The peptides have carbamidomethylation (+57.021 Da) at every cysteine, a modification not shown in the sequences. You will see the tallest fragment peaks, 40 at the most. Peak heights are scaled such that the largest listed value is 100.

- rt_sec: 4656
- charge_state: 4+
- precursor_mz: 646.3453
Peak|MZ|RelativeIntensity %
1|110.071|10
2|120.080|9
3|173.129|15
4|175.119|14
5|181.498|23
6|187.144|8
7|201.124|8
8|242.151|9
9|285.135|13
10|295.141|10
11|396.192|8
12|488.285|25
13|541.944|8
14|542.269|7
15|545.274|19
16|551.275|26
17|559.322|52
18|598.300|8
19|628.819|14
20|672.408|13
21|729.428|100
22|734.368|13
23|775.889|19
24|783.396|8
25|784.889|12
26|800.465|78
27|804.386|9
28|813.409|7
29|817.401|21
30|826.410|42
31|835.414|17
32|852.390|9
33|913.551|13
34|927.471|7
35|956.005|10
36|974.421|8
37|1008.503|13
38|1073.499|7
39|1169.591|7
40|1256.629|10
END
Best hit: HFAELKDQVTSPGGTTIAGIAALER 0.99
Formula: C113H184N32O37; Calculated monoisotopic mass: 2581.3500 Da; Bond coverage: 13 of 24; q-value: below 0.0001; Neutral mass: 2581.352 Da; Order taken from the database: H1-F2, A3-L5, K6-T10, P12-G14, A22-E24
Peak assignments: 175.119: y1; 488.285: y4; 559.322: y5; 672.408: y6; 729.428: y7; 800.465: y8; 913.551: y9; 285.135: b2; 598.300: b5; 1169.591: b10; 1256.629: b11; 628.819: b11 2+; 734.368: b14 2+; 784.889: b15 2+; 835.414: b16 2+; 927.471: b18 2+; 775.889: b15-H2O 2+; 826.410: b16-H2O 2+; 173.129: int VT-CO; 201.124: int VT; 242.151: int IAG; 110.071: immonium H; 120.080: immonium F

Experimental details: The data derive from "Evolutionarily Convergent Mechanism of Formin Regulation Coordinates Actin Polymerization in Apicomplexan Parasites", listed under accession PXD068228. Species sampled: Toxoplasma gondii ME49. Recorded for this sample: strain: ME49; extract: in-gel tryptic digest. Digestion enzyme: trypsin. MS used: Orbitrap Eclipse.